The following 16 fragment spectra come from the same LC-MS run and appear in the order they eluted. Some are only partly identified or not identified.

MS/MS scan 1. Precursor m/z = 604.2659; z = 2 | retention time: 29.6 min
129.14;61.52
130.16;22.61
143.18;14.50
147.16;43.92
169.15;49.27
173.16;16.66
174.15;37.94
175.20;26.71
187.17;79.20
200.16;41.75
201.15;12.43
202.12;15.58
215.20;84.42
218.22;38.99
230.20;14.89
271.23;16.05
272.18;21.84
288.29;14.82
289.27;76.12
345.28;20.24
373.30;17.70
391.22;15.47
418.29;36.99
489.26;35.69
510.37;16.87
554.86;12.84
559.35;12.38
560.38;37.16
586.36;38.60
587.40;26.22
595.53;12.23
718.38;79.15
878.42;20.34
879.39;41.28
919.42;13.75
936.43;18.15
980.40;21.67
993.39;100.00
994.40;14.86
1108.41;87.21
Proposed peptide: VDGW(+31.99)DNAEAAK
Confidence: very likely
Explained intensity: 67%
Fragment ions: 129.14 = y1-H2O, 147.16 = y1, 187.17 = a2, 200.16 = y2-H2O, 215.20 = b2, 218.22 = y2, 271.23 = y3-H2O, 272.18 = b3, 289.27 = y3, 418.29 = y4, 489.26 = y5, 554.86 = y10 2+, 586.36 = y6-NH3, 595.53 = p-H2O 2+, 718.38 = y7, 919.42 = b8, 936.43 = y8, 993.39 = y9, 994.40 = y9 M+1, 1108.41 = y10

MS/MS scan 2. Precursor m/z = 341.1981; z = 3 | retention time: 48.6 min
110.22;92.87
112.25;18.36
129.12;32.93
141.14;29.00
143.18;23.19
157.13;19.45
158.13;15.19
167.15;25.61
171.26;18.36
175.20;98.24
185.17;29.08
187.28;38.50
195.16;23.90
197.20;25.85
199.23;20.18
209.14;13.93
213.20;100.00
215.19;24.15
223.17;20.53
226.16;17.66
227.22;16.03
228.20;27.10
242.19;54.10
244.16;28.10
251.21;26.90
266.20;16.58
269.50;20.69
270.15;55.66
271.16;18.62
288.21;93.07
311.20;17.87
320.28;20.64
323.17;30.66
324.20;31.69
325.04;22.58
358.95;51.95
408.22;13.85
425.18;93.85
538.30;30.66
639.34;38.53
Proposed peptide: GT(-18.01)EITLHLR
Confidence: likely
Competing matches: GTE(-18.01)ITLHLR (long shot)
The fragments leave the site open.
Fragment ions, assuming the first: 110.22 = imm. H, 141.14 = b2, 157.13 = y1-H2O, 175.20 = y1, 213.20 = y3 2+, 242.19 = a3, 270.15 = b3 or y4 2+, 288.21 = y2, 320.28 = y5 2+, 408.22 = y3-NH3, 425.18 = y3, 538.30 = y4, 639.34 = y5

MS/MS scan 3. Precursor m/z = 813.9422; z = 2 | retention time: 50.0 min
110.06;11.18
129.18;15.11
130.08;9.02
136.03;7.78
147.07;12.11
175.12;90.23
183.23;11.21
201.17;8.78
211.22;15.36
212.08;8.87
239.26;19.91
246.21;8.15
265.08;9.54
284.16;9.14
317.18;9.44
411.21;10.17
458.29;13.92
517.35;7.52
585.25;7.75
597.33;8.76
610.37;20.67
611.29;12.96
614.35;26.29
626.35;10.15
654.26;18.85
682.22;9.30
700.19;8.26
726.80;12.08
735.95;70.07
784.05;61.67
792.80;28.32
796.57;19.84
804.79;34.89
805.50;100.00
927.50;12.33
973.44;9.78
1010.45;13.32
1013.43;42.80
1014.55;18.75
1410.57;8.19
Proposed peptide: (+26.02)-VRENEPFDVALRR
Confidence: long shot
Competing matches: VFQTHSPVVDSIAVK (long shot)
Another sequence also explains some of the peaks.
Fragment ions, assuming the first: 175.12 = y1, 265.08 = b2-NH3, 411.21 = b3, 597.33 = y5-NH3, 614.35 = y5, 626.35 = a5, 654.26 = b5, 726.80 = b12 2+, 804.79 = p-H2O 2+, 973.44 = y8, 1013.43 = b8, 1014.55 = b8 M+1

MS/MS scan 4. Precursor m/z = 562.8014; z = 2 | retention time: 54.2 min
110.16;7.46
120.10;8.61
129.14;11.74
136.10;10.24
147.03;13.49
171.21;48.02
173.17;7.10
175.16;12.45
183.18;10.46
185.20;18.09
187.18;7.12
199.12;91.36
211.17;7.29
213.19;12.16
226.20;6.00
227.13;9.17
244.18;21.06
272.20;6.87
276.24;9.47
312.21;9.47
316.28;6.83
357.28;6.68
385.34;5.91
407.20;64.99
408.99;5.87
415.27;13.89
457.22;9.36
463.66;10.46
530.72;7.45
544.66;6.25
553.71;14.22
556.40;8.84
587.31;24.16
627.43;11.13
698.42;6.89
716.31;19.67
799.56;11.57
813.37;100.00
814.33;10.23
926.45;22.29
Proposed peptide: VVLPEGDE(+14.02)PR
Confidence: very likely
Explained intensity: 66%
Fragment ions: 171.21 = a2, 175.16 = y1, 199.12 = b2, 272.20 = y2, 312.21 = b3, 407.20 = y7 2+, 415.27 = y3, 463.66 = y8 2+, 553.71 = p-H2O 2+, 587.31 = y5, 698.42 = y6-H2O, 716.31 = y6, 813.37 = y7, 814.33 = y7 M+1, 926.45 = y8

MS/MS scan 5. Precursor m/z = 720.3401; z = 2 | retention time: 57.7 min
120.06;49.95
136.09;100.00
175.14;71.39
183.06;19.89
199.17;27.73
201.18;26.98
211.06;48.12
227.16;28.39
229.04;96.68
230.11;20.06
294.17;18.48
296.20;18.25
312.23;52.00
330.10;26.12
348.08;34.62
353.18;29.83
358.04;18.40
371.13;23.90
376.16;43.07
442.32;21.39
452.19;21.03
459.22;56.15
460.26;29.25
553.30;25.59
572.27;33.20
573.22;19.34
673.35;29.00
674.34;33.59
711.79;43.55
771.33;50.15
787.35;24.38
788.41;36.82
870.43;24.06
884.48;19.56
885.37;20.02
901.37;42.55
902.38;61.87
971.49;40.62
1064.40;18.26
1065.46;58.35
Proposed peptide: (+42.01)-EGFYNNTIFHR
Confidence: likely
Fragment ions: 120.06 = imm. F, 136.09 = imm. Y, 175.14 = y1, 201.18 = a2, 211.06 = b2-H2O, 229.04 = b2, 294.17 = y2-H2O, 312.23 = y2, 348.08 = a3, 358.04 = b3-H2O, 376.16 = b3, 442.32 = y7-H2O 2+ or y3-NH3, 459.22 = y3, 572.27 = y4, 673.35 = y5, 711.79 = p-H2O 2+, 787.35 = y6, 884.48 = y7-NH3, 901.37 = y7, 1064.40 = y8

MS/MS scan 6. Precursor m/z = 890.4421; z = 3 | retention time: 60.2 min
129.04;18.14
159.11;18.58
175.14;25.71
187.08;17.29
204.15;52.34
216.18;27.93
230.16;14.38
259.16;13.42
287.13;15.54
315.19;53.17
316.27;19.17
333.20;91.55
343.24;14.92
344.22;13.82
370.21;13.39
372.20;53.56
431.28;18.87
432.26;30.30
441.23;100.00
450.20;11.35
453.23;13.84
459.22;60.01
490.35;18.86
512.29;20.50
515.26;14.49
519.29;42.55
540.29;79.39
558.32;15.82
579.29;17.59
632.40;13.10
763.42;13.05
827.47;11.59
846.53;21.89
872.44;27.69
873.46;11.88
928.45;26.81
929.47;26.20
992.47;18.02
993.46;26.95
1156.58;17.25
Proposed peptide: WFTLM(+15.99)SESDLTYVVGC(+57.02)YRRLR isolated at M+1
Confidence: long shot
Fragment ions: 159.11 = imm. W, 175.14 = y1, 519.29 = y12 3+, 540.29 = y8 2+, 763.42 = y5

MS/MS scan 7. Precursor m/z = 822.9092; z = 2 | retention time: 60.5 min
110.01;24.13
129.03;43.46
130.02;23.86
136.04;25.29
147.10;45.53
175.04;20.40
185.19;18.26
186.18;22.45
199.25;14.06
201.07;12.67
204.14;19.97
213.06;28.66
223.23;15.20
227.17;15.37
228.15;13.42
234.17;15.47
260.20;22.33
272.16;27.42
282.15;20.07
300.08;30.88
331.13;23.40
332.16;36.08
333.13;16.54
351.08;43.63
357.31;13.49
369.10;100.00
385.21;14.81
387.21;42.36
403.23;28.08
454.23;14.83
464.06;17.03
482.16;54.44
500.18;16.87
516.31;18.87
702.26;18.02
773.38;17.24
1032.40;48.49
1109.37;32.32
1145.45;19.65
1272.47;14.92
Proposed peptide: (+26.02)-EGSSLLGSDAGELAGAGK
Confidence: very likely
Explained intensity: 64%
Fragment ions: 129.03 = y1-H2O, 147.10 = y1, 185.19 = a2, 186.18 = y2-H2O, 204.14 = y2, 213.06 = b2, 272.16 = a3, 282.15 = b3-H2O, 300.08 = b3, 332.16 = y4, 369.10 = b4-H2O, 385.21 = y5-H2O, 387.21 = b4 or y9 2+, 403.23 = y5, 482.16 = b5-H2O, 500.18 = b5, 516.31 = y6, 702.26 = y8, 773.38 = y9, 1032.40 = y12, 1145.45 = y13

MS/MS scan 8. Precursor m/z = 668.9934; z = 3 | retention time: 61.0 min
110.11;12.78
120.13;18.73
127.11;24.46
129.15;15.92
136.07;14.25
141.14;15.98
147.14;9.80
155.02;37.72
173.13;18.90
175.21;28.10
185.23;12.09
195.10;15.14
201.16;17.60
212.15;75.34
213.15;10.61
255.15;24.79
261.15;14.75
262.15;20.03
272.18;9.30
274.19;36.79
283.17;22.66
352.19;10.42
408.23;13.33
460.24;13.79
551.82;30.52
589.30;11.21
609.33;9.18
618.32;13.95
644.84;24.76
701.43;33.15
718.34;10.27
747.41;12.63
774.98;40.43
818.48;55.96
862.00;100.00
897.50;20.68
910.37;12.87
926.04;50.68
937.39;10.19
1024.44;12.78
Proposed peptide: (+26.02)-AGGASSFLADRVEEEGEVR
Confidence: very likely
Explained intensity: 69%
Fragment ions: 120.13 = imm. F, 127.11 = a2, 155.02 = b2, 175.21 = y1, 212.15 = b3, 255.15 = a4, 274.19 = y2, 283.17 = b4, 352.19 = b5-H2O, 460.24 = y4, 551.82 = y9 2+, 589.30 = y5, 609.33 = y10 2+, 701.43 = y12 2+, 718.34 = y6, 774.98 = y13 2+, 818.48 = y14 2+, 862.00 = y15 2+, 897.50 = y16 2+, 926.04 = y17 2+

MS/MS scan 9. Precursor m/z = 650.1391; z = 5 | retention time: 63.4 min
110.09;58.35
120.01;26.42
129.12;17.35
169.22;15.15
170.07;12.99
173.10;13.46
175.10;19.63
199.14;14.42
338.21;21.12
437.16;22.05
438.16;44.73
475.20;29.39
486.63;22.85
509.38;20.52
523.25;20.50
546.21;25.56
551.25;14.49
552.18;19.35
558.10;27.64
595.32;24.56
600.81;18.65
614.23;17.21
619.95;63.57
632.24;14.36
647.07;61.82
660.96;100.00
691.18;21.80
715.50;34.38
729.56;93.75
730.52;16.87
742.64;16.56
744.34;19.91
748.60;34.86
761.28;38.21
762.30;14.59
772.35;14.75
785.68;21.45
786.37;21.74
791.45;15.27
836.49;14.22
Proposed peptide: NQRPTRPLLLMHITQGVDGDELNTAHYR isolated at M+1
Confidence: very likely
Explained intensity: 60%
Fragment ions: 110.09 = imm. H, 175.10 = y1, 338.21 = y2, 438.16 = y7 2+, 475.20 = y3, 546.21 = y4, 558.10 = b14 3+, 595.32 = b10 2+, 600.81 = b15 3+, 619.95 = b16 3+, 660.96 = b11 2+, 691.18 = b18 3+, 729.56 = b12 2+, 744.34 = y6-NH3, 748.60 = b20 3+, 761.28 = y6, 762.30 = y6 M+1, 836.49 = b14 2+

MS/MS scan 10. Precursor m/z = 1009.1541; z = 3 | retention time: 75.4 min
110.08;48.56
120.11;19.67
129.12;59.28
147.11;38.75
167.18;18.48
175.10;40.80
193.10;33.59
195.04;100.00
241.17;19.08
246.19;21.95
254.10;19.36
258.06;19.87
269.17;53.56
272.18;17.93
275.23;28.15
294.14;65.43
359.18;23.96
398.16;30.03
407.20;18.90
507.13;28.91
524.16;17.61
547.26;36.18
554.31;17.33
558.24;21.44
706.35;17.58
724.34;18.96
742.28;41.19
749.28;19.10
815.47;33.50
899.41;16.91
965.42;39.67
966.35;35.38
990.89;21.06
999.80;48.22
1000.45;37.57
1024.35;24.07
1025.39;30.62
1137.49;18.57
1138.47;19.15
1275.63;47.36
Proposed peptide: GHVMN(+0.98)ALADGDKAWVEQHVGFVDSAVDR isolated at M+1
Confidence: long shot
Competing matches: GHVMNALADGDKAWVEQHVGFVDSAVDR isolated at M+2 (long shot)
A deamidated peptide is hard to tell from a heavier isotope of the unmodified one.
Fragment ions, assuming the first: 110.08 = imm. H, 120.11 = imm. F, 167.18 = a2, 175.10 = y1, 195.04 = b2, 272.18 = y2-H2O, 294.14 = b3, 398.16 = b8 2+, 407.20 = b4-H2O, 547.26 = y5, 706.35 = b7-H2O or b20 3+, 724.34 = b7, 899.41 = y16-NH3 2+ or y16-H2O 2+, 965.42 = y9

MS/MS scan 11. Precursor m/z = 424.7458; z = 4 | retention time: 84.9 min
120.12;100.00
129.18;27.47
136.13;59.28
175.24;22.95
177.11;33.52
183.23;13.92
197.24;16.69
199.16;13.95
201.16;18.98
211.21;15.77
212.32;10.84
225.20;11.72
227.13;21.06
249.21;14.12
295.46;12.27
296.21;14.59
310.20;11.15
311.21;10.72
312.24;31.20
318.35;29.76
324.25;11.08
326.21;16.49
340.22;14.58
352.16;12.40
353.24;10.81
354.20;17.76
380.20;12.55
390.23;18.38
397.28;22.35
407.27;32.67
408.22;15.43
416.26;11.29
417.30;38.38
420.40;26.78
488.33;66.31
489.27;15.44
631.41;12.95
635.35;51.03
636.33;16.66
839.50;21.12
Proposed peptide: IKLPEYLGFFAGK(+57.02)R
Confidence: toss-up
Fragment ions: 120.12 = imm. F, 136.13 = imm. Y, 175.24 = y1, 225.20 = b2-NH3, 318.35 = y5 2+ or y8 3+, 417.30 = y3, 488.33 = y4, 489.27 = y4 M+1, 631.41 = b11-H2O 2+, 635.35 = y5, 636.33 = y5 M+1, 839.50 = y7

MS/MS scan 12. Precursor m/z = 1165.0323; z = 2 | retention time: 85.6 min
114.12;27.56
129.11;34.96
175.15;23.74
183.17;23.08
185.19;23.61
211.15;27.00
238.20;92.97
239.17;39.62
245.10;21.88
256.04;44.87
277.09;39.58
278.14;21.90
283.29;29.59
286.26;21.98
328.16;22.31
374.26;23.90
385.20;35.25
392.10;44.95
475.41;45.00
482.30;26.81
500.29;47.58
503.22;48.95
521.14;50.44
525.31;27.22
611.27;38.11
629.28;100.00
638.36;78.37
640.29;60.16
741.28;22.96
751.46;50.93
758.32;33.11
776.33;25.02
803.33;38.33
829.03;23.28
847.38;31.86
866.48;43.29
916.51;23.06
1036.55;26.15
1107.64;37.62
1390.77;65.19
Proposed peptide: (+42.01)-VNEDEM(+15.99)YPGEAGIDIYNLTK
Confidence: very likely
Explained intensity: 55%
Fragment ions: 114.12 = a1, 129.11 = y1-H2O, 238.20 = b2-H2O, 256.04 = b2, 385.20 = b3, 475.41 = y4, 482.30 = b4-H2O, 500.29 = b4, 611.27 = b5-H2O, 629.28 = b5, 638.36 = y5, 751.46 = y6, 758.32 = b6-H2O, 776.33 = b6, 866.48 = y7, 1036.55 = y9 or b8, 1107.64 = y10, 1390.77 = y13

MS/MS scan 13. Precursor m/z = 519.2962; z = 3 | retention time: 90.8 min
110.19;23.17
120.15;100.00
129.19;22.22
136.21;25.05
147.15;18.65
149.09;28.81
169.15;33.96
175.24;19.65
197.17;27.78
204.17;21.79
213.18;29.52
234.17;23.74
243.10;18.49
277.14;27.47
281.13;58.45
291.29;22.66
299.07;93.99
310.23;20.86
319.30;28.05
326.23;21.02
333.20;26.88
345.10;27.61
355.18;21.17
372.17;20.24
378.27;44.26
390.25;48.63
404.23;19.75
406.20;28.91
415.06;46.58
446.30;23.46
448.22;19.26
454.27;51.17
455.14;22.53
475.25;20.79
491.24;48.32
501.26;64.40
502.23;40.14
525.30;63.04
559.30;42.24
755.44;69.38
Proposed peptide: (+42.01)-LGIQAFEPVLIEGK
Confidence: very likely
Explained intensity: 38%
Fragment ions: 120.15 = imm. F, 129.19 = y1-H2O, 147.15 = y1, 204.17 = y2, 213.18 = b2, 326.23 = b3, 333.20 = y3, 378.27 = y7 2+, 446.30 = y4, 454.27 = b4, 525.30 = b5, 559.30 = y5, 755.44 = y7

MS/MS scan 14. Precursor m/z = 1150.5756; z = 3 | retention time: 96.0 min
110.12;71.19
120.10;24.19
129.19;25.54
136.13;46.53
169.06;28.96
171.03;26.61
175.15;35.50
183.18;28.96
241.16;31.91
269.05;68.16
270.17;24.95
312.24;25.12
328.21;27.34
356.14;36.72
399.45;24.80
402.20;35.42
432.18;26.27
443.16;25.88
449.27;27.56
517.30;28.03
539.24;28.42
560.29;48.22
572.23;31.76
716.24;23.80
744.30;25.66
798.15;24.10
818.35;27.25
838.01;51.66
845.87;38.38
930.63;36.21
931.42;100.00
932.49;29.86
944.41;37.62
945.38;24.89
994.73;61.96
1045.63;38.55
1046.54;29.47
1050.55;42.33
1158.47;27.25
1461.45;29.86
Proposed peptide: KGGISEFVLDGITGYHLAEPMSSDSIINDINR isolated at M+1
Confidence: very likely
Explained intensity: 55%
Fragment ions: 110.12 = imm. H, 120.10 = imm. F, 136.13 = imm. Y, 169.06 = b2-NH3, 175.15 = y1, 328.21 = a4, 356.14 = b4, 402.20 = y3, 443.16 = b5, 517.30 = y4, 572.23 = b6, 744.30 = y6, 818.35 = b8, 838.01 = b16 2+, 931.42 = b9, 932.49 = b9 M+1, 944.41 = y8, 945.38 = y8 M+1, 994.73 = b19 2+, 1461.45 = y13

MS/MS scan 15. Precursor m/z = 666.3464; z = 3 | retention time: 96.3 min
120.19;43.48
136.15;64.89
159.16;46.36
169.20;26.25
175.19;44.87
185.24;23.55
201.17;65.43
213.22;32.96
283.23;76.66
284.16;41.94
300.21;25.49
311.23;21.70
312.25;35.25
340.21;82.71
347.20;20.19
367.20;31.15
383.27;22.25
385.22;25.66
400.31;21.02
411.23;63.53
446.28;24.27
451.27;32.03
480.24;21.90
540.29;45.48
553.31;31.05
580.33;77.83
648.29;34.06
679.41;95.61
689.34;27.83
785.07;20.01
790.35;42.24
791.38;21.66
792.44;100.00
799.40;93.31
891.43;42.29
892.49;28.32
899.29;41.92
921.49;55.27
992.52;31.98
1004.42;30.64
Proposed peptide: no confident match

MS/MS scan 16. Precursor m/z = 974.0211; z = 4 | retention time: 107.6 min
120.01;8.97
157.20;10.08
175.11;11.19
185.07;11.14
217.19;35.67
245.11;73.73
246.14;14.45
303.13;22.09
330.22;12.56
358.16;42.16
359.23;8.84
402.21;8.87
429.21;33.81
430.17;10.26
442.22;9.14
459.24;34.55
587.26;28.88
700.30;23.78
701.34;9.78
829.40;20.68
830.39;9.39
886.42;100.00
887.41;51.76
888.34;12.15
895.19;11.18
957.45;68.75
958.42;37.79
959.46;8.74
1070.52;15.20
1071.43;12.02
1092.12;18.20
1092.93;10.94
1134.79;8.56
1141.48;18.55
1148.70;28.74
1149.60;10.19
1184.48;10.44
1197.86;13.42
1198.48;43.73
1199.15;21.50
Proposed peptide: FTNEN(+0.98)GNKPPVSLIVGREDNLVPFIAIAGEIQGVGAR
Confidence: toss-up
Competing matches: FTNENGNKPPVSLIVGREDN(+0.98)LVPFIAIAGEIQGVGAR (long shot); FTNENGN(+0.98)KPPVSLIVGREDNLVPFIAIAGEIQGVGAR (long shot); FTN(+0.98)ENGNKPPVSLIVGREDNLVPFIAIAGEIQGVGAR (long shot)
The fragments leave the site open.
Fragment ions, assuming the first: 120.01 = imm. F, 175.11 = y1, 246.14 = y2, 303.13 = y3, 402.21 = y4, 442.22 = y5-NH3, 459.24 = y5, 587.26 = y6, 700.30 = y7 or b13 2+, 829.40 = y8, 830.39 = y8 M+1, 886.42 = y9, 887.41 = y9 M+1, 957.45 = y10, 958.42 = y10 M+1, 1070.52 = y11, 1071.43 = y11 M+1, 1092.12 = b20 2+, 1134.79 = y33 3+, 1141.48 = y12 or y22 2+, 1148.70 = b21 2+, 1198.48 = b22 2+

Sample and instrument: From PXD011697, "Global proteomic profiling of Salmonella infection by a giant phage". Organism: Salmonella phage SPN3US. The sample: material: cells; medium: M9CA medium with glucose. Protease for the digest: trypsin. The instrument in this experiment was Orbitrap Fusion Lumos. Fragment m/z values are accurate only to about 0.5.